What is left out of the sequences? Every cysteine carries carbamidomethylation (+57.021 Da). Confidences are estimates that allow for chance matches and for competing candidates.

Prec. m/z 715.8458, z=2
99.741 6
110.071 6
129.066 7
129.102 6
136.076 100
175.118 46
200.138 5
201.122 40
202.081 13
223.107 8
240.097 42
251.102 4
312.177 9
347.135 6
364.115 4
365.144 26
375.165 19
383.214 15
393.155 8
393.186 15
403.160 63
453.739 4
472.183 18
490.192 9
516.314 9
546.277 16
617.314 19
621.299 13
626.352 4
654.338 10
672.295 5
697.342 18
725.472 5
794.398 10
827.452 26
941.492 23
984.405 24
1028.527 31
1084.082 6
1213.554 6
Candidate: (-17.03)-QQYSNIPAYAHR
Estimated confidence: almost certain
Modifications: cyclisation to pyroglutamate on the N-terminus; Chemical formula: C64H91N19O19; Monoisotopic mass: 1429.6739 Da; Precursor error: +2.2 ppm; Explained intensity: 73%; Bonds covered: 9 of 11; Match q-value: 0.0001; Taxon: Schistosoma mansoni
What each peak is:
immonium H	110.071
immonium Y	136.076
y1	175.118
internal SN	202.081
internal YS-CO	223.107
b2	240.097
internal YS	251.102
y2	312.177
internal YSN-H2O	347.135
internal YSN	365.144
a3	375.165
y3	383.214
b3	403.160
b4-H2O	472.183
b4	490.192
y4	546.277
y5	617.314
y6-NH3	697.342
y7	827.452
y8	941.492
y9	1028.527

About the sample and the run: Source organism: Schistosoma mansoni. Sample conditions: material: esophageal fragment of adult worm; time: adult, 45 days after mouse infection. The proteins were cleaved with trypsin. The instrument was Q Exactive HF.